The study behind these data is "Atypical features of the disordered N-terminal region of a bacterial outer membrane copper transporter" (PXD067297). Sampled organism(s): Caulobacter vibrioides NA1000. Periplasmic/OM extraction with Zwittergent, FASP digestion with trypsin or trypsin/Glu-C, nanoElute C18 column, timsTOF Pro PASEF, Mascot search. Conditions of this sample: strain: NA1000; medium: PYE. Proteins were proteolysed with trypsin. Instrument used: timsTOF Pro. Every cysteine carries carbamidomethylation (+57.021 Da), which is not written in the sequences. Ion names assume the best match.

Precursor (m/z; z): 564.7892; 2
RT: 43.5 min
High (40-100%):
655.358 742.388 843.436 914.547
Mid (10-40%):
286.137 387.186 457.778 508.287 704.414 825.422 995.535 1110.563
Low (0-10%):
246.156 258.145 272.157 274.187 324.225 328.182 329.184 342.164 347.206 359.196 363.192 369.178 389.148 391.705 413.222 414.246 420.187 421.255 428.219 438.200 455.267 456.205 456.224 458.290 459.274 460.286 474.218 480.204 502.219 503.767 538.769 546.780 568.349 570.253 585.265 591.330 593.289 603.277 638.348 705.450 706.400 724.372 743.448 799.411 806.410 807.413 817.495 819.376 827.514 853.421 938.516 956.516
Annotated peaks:
- y(7), 843.44
- y(6), 742.39
- y(5), 655.36
- y(4), 508.29
- b(4), 387.19
- b(3), 286.14
- y(7)-H2O, 825.42
- y(9)-H2O, 995.54
- b(4)-H2O, 369.18
- y(2), 274.19
- y(3), 421.26
- y(8), 956.52
- y(8)-H2O, 938.52
- b(6)-H2O, 603.28
- y(6)-H2O, 724.37
- b(5), 474.22
- a(3), 258.15
- b(5)-H2O, 456.21
- y(5)++, 328.18
- y(7)-H2O++, 413.22
What it could be:
1. DGLTSFSFVR 0.99
Calculated monoisotopic mass: 1127.5611 Da; Precursor error: +2.4 ppm; Intensity explained: 61%; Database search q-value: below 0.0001; Protein: Lipoprotein (CCNA_02597, A0A0H3C9H7); Location: 77-86; Measured neutral mass: 1127.564 Da; Residues the ladder does not order: D1-G2, V9-R10
Further peaks fit a co-eluting peptide: NVPIIMLTAR (2+, m/z 564.33): y(2) 246.16, y(3) 347.21, y(4) 460.29, y(5) 591.33, y(6) 704.41, y(7) 817.50, y(8) 914.55